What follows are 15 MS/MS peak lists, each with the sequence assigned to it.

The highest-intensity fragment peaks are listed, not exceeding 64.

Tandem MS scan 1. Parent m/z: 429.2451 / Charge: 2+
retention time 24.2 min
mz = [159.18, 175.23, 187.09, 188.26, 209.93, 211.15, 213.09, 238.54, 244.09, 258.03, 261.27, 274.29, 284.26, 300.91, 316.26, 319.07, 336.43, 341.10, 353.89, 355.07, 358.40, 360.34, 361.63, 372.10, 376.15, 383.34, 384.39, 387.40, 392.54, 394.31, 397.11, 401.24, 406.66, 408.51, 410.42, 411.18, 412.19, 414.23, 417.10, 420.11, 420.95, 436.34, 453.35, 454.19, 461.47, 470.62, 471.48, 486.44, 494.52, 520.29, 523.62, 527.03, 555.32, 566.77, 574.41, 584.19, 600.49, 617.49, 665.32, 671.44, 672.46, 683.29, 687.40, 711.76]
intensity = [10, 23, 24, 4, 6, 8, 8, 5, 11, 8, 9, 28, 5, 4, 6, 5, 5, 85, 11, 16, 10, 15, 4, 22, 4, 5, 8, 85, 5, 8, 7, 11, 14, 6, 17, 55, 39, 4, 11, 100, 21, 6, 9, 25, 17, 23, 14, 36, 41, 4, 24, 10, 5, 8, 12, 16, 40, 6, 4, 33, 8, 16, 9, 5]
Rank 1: DAANVIVR, secure, 99%
PTMs: none; Stretches of unproven order: D1-A2
Ion assignments:
y1 175.23
y2 274.29
y3 387.40
y4 486.44
y5 600.49
y5(2+) 300.91
y6 671.44
y6(2+) 336.43
b2 187.09
b3 258.03
b7 683.29
b5-H2O 453.35
b5-NH3 454.19
b7-H2O 665.32
a2 159.18
b4 or y7(2+) 372.10
precursor-H2O(2+) 420.11
y6 M+1 672.46

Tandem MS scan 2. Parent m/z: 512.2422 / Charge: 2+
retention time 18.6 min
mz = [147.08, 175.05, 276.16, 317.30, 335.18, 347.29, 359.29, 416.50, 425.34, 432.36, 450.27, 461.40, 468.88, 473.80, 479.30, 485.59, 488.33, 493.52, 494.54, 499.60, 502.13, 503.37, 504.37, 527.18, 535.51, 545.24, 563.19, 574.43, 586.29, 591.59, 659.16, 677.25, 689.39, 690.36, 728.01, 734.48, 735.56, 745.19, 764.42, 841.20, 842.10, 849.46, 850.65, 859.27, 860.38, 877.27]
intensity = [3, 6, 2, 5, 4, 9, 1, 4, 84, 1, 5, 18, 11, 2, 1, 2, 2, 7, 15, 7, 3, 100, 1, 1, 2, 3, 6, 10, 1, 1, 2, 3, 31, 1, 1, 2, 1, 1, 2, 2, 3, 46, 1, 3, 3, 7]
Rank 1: SSC(cam)DINSIK, secure, 99%
PTMs: carbamidomethylation on C3; Stretches of unproven order: S7-I8
Ion assignments:
y3 347.29
y4 461.40
y5 574.43
y6 689.39
y7 849.46
y7(2+) 425.34
y8(2+) 468.88
b2 175.05
b3 335.18
b4 450.27
b5 563.19
b6 677.25
b8 877.27
b3-H2O 317.30
b5-H2O 545.24
b8-H2O 859.27
b8-NH3 860.38
precursor-H2O(2+) 503.37
y6 M+1 690.36
y7 M+1 850.65

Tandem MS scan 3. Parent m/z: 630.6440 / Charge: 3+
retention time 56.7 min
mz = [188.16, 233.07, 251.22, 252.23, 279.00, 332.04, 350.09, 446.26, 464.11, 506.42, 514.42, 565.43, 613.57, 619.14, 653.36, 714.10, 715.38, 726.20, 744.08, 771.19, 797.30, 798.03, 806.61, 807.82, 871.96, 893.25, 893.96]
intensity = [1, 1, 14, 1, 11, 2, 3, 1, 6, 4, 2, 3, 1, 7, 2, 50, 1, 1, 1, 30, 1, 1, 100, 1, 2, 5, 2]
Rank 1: DYANPTVLDTFFPPHR, probable, 90%
PTMs: none; Stretches of unproven order: D1-Y2, P5-V7, L8-F11, P13-R16
Ion assignments:
y4 506.42
y9(2+) 565.43
y12(2+) 714.10
y13(2+) 771.19
y14(2+) 806.61
b2 279.00
b3 350.09
b4 464.11
b11(2+) 619.14
a2 251.22

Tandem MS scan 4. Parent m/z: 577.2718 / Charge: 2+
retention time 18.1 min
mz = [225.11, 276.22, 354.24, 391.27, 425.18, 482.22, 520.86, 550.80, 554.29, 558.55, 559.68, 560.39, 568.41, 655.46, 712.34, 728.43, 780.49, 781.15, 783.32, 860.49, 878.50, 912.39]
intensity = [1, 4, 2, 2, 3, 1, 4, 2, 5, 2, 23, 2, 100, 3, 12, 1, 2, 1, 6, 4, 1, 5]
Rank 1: QIEAGTYDEK, secure, 99%
PTMs: none; Stretches of unproven order: Q1-I2, E9-K10
Ion assignments:
y2 276.22
y3 391.27
y4 554.29
y5 655.46
y6 712.34
y7 783.32
y8 912.39
b8 878.50
b3-NH3 354.24
b4-NH3 425.18
b8-H2O 860.49
precursor-H2O(2+) 568.41

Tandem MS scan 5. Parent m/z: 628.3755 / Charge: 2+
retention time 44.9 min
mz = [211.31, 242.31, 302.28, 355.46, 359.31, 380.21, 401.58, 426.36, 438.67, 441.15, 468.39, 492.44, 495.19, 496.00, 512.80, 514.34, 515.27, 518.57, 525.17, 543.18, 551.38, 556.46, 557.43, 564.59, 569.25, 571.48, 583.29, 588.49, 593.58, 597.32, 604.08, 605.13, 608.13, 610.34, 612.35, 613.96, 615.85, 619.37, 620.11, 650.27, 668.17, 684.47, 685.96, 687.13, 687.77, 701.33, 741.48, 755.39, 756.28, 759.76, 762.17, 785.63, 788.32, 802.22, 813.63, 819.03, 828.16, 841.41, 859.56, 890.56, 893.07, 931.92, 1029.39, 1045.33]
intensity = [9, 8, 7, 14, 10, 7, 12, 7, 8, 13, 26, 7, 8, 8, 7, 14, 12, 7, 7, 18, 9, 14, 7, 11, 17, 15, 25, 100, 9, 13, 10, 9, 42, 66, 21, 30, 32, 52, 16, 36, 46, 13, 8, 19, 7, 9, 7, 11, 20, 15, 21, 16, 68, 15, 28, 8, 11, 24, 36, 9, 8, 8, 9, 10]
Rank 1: VALLATVPLAC(cam)K, probable, 90%
PTMs: carbamidomethylation on C11; Stretches of unproven order: V1-A2, P8-K12
Ion assignments:
y5 588.49
y6 687.13
y7 788.32
y8 859.56
y10(2+) 543.18
b5 468.39
b6 569.25
b7 668.17
y8-H2O 841.41
b4-NH3 380.21
b6-H2O 551.38
b7-H2O 650.27
precursor-H2O(2+) 619.37

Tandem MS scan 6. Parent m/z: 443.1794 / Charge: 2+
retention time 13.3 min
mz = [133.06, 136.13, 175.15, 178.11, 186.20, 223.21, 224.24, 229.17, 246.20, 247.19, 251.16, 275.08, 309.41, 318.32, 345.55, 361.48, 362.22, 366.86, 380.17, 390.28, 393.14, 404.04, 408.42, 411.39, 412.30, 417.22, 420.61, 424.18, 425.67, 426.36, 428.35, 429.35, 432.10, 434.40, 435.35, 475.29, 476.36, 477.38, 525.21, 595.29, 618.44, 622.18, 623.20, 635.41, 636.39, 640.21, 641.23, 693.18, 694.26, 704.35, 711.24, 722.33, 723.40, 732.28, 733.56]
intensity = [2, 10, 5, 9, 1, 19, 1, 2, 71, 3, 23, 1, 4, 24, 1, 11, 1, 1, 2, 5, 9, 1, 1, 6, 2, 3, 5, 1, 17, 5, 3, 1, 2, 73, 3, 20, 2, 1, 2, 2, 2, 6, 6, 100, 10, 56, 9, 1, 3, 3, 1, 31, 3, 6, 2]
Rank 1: YSC(cam)NDAR, secure, 99%
PTMs: carbamidomethylation on C3; Stretches of unproven order: none
Ion assignments:
y1 175.15
y2 246.20
y4 475.29
y5 635.41
y5(2+) 318.32
y6 722.33
b2 251.16
b4 525.21
b5 640.21
y6-H2O 704.35
b3-H2O 393.14
b5-H2O 622.18
b5-NH3 623.20
b6-NH3 694.26
a2 223.21
precursor-H2O(2+) 434.40
y4 M+1 476.36
y5 M+1 636.39
b5 M+1 641.23
y6 M+1 723.40

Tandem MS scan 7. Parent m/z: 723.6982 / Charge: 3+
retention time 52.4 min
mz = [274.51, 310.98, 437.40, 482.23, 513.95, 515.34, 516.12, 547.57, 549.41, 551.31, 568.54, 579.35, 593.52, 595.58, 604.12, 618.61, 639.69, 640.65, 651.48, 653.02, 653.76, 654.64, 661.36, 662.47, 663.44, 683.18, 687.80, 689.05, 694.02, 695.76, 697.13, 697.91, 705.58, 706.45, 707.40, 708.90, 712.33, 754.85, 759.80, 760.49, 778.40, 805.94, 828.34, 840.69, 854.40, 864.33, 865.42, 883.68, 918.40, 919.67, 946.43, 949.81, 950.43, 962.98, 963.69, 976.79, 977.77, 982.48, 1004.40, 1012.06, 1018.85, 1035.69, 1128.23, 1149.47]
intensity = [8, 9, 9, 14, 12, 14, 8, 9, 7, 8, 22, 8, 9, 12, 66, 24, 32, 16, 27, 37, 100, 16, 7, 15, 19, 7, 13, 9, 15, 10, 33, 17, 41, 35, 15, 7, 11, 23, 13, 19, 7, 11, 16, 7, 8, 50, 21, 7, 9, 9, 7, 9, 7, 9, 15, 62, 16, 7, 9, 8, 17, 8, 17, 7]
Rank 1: GPLFHVPGLGC(cam)AVSDFPAEAK, secure, 99%
PTMs: carbamidomethylation on C11; Stretches of unproven order: G1-V6, P7-G8, L9-C11, P17-E19
Ion assignments:
y5 515.34
y6 662.47
y8 864.33
y9 963.69
y13(2+) 683.18
b6 651.48
b11(2+) 568.54
b12(2+) 604.12
b13(2+) 653.76
b14(2+) 697.13
b15(2+) 754.85
b16(2+) 828.34
b19(2+) 976.79
b20(2+) 1012.06
y9-NH3 946.43
y8 M+1 865.42

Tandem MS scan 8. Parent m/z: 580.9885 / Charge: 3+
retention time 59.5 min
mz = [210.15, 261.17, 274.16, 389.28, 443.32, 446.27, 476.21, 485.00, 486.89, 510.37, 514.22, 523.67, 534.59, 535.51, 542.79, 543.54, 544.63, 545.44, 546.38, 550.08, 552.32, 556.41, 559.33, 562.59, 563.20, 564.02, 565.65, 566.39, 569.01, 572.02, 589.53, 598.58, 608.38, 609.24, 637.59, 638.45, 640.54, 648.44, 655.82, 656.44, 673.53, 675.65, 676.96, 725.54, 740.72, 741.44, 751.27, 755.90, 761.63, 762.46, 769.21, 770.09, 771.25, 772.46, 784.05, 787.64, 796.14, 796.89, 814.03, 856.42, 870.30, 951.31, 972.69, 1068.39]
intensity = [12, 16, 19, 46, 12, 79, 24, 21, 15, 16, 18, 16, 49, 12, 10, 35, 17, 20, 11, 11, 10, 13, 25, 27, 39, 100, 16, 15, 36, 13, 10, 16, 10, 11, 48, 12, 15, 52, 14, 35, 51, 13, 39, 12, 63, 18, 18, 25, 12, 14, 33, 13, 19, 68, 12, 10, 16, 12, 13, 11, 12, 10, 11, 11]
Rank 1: AEEALAALSLVNIGDVR, secure, 99%
PTMs: none; Stretches of unproven order: A1-E2, E3-L5
Ion assignments:
y2 274.16
y3 389.28
y4 446.27
y5 559.33
y6 673.53
y7 772.46
y8(2+) 443.32
y9 972.69
y9(2+) 486.89
y10(2+) 543.54
y15(2+) 771.25
b5 514.22
b7 656.44
b9 856.42
b13(2+) 648.44
b14(2+) 676.96
b16(2+) 784.05
b15-H2O(2+) 725.54
b11(2+) or y10-H2O(2+) 534.59

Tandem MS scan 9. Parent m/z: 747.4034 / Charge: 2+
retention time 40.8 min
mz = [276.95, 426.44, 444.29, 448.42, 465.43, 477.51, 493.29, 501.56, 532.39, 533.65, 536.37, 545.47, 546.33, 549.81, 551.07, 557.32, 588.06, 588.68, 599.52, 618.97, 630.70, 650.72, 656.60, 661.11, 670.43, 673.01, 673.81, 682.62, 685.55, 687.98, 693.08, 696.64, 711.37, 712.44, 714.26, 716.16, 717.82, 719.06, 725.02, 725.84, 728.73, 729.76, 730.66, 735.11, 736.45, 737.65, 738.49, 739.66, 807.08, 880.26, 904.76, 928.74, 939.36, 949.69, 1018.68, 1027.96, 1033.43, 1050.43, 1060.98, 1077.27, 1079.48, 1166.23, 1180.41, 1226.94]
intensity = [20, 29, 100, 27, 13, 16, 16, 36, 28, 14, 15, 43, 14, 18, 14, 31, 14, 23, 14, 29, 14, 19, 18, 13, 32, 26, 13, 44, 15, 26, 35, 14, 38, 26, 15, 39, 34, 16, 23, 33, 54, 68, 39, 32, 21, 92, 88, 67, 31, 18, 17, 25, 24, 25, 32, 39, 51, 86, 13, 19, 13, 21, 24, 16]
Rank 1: GIAYANYAIIEPAK, secure, 98%
PTMs: none; Stretches of unproven order: G1-Y4, N6-A8, E11-K14
Ion assignments:
y4 444.29
y5 557.32
y6 670.43
y9 1018.68
y10(2+) 545.47
b10 1050.43

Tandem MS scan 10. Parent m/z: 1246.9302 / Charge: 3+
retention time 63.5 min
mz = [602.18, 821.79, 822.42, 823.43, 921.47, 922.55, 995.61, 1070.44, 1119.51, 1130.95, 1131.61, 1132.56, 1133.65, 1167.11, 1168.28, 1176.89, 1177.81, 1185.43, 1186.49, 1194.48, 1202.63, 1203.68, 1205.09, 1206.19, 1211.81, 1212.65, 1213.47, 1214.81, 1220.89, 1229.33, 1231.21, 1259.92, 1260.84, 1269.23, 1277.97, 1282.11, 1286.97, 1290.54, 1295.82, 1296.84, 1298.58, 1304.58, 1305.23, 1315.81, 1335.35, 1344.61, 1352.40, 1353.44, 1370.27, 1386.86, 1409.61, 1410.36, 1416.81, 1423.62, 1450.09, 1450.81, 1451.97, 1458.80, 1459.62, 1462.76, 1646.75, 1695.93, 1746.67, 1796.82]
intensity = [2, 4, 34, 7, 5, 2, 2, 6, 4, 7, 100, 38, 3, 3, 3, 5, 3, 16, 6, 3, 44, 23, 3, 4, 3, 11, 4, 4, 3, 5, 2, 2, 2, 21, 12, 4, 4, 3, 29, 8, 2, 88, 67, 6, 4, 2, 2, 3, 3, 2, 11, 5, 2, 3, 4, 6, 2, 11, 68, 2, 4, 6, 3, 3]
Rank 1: ELHADAAQYADPEWNSEFYDAIAPLVPNYVTTK, secure, 99%
PTMs: none; Stretches of unproven order: E1-A10, P12-Y19, P24-L25, P27-V30, T31-K33
Ion assignments:
y7 822.42
y8 921.47
y10 1131.61
y11 1202.63
y12 1315.81
y13 1386.86
y22(2+) 1277.97
y23(2+) 1335.35
b10 1070.44
b11 1185.43
b19(2+) 1119.51
b20(2+) 1176.89
b21(2+) 1212.65
b22(2+) 1269.23
b23(2+) 1304.58
b25(2+) 1409.61
b26(2+) 1459.62
b30(2+) 1695.93
b23-H2O(2+) 1295.82
y7 M+1 823.43
y8 M+1 922.55
y10 M+1 1132.56
b11 M+1 1186.49
y11 M+1 1203.68

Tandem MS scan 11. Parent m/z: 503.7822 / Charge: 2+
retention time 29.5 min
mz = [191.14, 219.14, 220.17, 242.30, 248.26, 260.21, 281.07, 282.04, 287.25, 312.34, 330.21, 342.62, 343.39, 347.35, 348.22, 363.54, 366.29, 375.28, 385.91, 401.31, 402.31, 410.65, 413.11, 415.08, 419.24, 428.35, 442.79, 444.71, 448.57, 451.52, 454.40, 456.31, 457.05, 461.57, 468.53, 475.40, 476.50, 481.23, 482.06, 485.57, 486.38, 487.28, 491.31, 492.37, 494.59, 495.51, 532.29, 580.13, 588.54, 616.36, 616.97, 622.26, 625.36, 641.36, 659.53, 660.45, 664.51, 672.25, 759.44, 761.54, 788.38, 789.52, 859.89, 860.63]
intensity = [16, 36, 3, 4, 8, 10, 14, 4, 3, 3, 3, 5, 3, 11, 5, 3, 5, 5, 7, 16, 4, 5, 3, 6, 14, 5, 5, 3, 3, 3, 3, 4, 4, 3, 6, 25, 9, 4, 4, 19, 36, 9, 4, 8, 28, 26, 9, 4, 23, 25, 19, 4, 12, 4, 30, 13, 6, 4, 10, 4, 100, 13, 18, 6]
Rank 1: FAEALQVTK, secure, 99%
PTMs: none; Stretches of unproven order: F1-A2
Ion assignments:
y2 248.26
y3 347.35
y4 475.40
y5 588.54
y6 659.53
y7 788.38
b2 219.14
b4 419.24
b5 532.29
b7 759.44
b8 860.63
b4-H2O 401.31
a2 191.14
b4-H2O M+1 402.31
y4 M+1 476.50
y7 M+1 789.52

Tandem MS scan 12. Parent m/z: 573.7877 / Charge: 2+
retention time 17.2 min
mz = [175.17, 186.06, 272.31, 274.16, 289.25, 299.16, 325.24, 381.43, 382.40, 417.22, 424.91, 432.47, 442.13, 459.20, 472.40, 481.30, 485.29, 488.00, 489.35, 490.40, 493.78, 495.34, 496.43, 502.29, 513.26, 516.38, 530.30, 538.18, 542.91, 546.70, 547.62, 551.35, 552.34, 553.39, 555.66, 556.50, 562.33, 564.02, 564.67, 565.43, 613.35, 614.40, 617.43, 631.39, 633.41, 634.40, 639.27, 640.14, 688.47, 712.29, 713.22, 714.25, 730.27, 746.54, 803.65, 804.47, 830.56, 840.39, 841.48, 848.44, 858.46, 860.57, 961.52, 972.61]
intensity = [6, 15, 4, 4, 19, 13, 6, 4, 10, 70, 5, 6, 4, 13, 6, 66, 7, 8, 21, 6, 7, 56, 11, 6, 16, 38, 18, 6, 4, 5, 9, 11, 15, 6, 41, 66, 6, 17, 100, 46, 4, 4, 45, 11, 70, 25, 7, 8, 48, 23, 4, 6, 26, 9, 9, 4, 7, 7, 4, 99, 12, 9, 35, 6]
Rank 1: GQIC(cam)ATVQNR, secure, 99%
PTMs: carbamidomethylation on C4; Stretches of unproven order: G1-Q2
Ion assignments:
y1 175.17
y2 289.25
y3 417.22
y4 516.38
y5 617.43
y6 688.47
y7 848.44
y7(2+) 424.91
y8 961.52
y8(2+) 481.30
b2 186.06
b3 299.16
b4 459.20
b5 530.30
b6 631.39
b7 730.27
b8 858.46
b9 972.61
b4-NH3 442.13
b5-NH3 513.26
b6-H2O 613.35
b7-H2O 712.29
b8-H2O 840.39
a5 502.29
precursor-H2O(2+) 564.67
b7-H2O M+1 713.22

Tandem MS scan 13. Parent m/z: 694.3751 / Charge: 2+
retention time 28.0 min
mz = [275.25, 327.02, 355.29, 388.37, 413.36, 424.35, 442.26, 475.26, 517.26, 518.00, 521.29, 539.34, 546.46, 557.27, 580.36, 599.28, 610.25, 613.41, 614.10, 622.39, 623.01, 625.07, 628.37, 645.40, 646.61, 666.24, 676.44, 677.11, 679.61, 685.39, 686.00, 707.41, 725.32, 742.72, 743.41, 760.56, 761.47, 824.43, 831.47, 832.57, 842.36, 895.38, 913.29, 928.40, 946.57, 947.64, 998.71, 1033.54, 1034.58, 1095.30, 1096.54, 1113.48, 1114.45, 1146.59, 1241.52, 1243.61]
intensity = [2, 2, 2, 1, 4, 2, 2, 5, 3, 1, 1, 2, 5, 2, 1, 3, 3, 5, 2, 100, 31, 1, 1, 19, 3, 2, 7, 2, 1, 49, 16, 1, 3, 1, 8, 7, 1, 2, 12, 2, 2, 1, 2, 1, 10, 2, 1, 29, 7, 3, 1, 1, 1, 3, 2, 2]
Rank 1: GSPISDADVASLKK, secure, 99%
PTMs: none; Stretches of unproven order: G1-S2, S11-L12
Ion assignments:
y2 275.25
y4 475.26
y5 546.46
y6 645.40
y7 760.56
y8 831.47
y9 946.57
y10 1033.54
y10(2+) 517.26
y11 1146.59
y12(2+) 622.39
b4 355.29
b5 442.26
b6 557.27
b9 842.36
b5-H2O 424.35
b6-H2O 539.34
b7-H2O 610.25
b8-H2O 725.32
precursor-H2O(2+) 685.39
y7 M+1 761.47
y8 M+1 832.57
y9 M+1 947.64
y10 M+1 1034.58

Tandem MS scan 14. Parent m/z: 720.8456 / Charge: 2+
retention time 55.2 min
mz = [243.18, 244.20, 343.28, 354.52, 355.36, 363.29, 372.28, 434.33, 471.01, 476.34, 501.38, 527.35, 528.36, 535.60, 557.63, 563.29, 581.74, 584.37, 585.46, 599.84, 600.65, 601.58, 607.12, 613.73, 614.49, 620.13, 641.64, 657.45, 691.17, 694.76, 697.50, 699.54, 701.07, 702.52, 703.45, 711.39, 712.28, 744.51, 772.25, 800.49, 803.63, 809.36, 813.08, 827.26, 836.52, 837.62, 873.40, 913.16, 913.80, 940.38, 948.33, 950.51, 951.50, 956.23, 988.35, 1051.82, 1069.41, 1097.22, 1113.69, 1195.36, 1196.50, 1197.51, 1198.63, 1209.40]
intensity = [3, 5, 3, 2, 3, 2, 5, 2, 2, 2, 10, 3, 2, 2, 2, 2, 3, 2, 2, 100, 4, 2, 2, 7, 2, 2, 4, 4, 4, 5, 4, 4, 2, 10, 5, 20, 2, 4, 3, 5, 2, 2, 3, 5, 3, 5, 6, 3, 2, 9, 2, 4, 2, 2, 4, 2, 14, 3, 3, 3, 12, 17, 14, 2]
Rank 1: LEPLDEYFAMGR, secure, 99%
PTMs: none; Stretches of unproven order: L1-E2, P3-L4, Y7-F8, M10-R12
Ion assignments:
y3 363.29
y4 434.33
y6 744.51
y7 873.40
y8 988.35
y10(2+) 599.84
b2 243.18
b6 697.50
y5-H2O 563.29

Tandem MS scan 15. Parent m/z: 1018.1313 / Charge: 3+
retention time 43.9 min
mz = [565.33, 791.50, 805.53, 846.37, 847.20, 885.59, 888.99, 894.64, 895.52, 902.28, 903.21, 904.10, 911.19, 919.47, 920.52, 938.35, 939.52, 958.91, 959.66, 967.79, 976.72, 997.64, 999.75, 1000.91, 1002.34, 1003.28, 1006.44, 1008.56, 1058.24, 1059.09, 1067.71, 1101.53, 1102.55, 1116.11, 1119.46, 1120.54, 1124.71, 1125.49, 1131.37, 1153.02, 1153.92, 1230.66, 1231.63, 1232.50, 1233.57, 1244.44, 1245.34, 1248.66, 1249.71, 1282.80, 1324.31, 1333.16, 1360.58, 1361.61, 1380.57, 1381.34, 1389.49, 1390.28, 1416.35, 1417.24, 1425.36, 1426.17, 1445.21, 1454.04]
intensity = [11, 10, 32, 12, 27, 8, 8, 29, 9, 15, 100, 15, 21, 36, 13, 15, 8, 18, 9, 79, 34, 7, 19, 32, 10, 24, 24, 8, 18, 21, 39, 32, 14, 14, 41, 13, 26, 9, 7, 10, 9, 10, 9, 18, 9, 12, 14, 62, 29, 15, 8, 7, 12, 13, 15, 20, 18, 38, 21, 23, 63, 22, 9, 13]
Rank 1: AHLNEPEFYMQC(cam)GNIEVTNGGSDTLAGK, secure, 99%
PTMs: carbamidomethylation on C12; Protein: lytic cellulose monooxygenase (C4-dehydrogenating) (HYQ45_006245, A0A8I2ZQH3); Stretches of unproven order: A1-E5, P6-E7, C12-N14, V17-T18, G21-D23, L25-A26, G27-K28
Ion assignments:
y9 805.53
y10 919.47
y12 1119.46
y13 1248.66
y14 1361.61
y17(2+) 847.20
y18(2+) 911.19
y19(2+) 976.72
y20(2+) 1058.24
y21(2+) 1131.37
b5 565.33
b7 791.50
b9 1101.53
b10 1232.50
b11 1360.58
b14(2+) 846.37
b15(2+) 903.21
b16(2+) 967.79
b18(2+) 1067.71
b19(2+) 1124.71
b20(2+) 1153.02
b23(2+) 1282.80
b24(2+) 1333.16
b26(2+) 1425.36
y13-H2O 1230.66
b24-H2O(2+) 1324.31
b26-H2O(2+) 1416.35
y10 M+1 920.52
y12 M+1 1120.54
b10 M+1 1233.57
y13 M+1 1249.71

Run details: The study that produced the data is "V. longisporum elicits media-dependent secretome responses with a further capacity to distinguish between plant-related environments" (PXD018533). Sample source (organism): Verticillium longisporum. Conditions of this sample: strain: Vl43; material: culture supernatant (exoproteome); medium: simulated xylem medium; time: 4 days in test medium after 4 days pre-culture. Digest: trypsin. The spectra come from LTQ Orbitrap Velos, and fragmentation was by CID. Expect fragment mass errors of up to 0.5 m/z.